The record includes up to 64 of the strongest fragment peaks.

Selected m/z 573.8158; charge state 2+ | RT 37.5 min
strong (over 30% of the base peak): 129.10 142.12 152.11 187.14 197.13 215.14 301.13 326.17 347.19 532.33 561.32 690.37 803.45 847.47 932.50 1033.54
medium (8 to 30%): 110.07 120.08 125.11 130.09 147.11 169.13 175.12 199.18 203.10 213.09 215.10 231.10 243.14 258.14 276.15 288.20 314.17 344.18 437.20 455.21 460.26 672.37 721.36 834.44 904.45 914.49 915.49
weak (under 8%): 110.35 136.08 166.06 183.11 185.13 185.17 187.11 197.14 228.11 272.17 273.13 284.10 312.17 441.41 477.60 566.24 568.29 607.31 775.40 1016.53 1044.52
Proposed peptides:
1. LTELETLAEK (near certain, 99%)
Calculated mass: 1145.6180 Da
Share of listed intensity explained: 59%
Bonds covered: 8 of 9
Precursor neutral mass: 1145.617 Da
Identified fragments:
| m/z | ion |
|---|---|
| 147.11 | y1 |
| 276.15 | y2 |
| 347.19 | y3 |
| 561.32 | y5 |
| 690.37 | y6 |
| 803.45 | y7 |
| 932.50 | y8 |
| 1033.54 | y9 |
| 215.14 | b2 |
| 344.18 | b3 |
| 129.10 | y1-H2O |
| 130.09 | y1-NH3 |
| 258.14 | y2-H2O |
| 914.49 | y8-H2O |
| 197.13 | b2-H2O |
| 326.17 | b3-H2O |
| 187.14 | a2 |
| 185.13 | internal LA |
| 203.10 | internal TE-CO |
| 213.09 | internal TE-H2O |
| 231.10 | internal TE |
| 243.14 | internal EL |
| 314.17 | internal LAE |

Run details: The sample was obtained from Homo sapiens. Fragmentation | HCD.